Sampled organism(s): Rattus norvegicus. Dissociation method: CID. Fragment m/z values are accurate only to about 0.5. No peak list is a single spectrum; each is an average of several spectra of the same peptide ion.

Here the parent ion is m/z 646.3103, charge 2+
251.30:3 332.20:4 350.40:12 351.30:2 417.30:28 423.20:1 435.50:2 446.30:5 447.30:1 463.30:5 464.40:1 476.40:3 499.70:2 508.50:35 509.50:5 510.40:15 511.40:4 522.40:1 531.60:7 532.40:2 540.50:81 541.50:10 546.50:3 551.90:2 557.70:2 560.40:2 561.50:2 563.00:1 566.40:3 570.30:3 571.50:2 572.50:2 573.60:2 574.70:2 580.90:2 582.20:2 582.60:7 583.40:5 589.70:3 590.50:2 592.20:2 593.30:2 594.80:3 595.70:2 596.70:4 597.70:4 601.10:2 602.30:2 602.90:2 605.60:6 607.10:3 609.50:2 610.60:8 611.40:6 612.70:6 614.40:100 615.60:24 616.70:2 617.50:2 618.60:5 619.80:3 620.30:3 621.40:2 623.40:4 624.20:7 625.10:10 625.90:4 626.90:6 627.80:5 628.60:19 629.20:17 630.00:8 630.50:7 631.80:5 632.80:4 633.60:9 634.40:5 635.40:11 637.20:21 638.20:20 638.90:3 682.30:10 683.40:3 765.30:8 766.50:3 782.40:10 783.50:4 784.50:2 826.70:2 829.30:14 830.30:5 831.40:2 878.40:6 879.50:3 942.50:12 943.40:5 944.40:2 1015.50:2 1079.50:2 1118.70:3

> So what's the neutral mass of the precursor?
1290.606 Da = 2 × (m/z − 1.00728).

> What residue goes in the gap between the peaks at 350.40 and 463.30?
A gap of 112.90 fits leucine or isoleucine (L/I), residue mass 113.08.

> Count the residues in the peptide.
11 residues long.

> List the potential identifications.
LVHLM[+15.9949]GDSTM[+15.9949]R (99%)

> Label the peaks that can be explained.
y4 510.40, y5 625.10, y6 682.30, y7 829.30, y8 942.50, y9 2+ 540.50, b3 350.40, b4 463.30, b5 610.60, b7 782.40, b3-H2O 332.20, parent-H2O 2+ 637.20, b3 M+1 351.30, b4 M+1 464.40, y4 M+1 511.40, y5 M+1 625.90, y6 M+1 683.40, b7 M+1 783.50, y7 M+1 830.30, y8 M+1 943.40

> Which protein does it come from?
NXPE family member 4 (Nxpe4, Q5XI89), residues 343 to 353.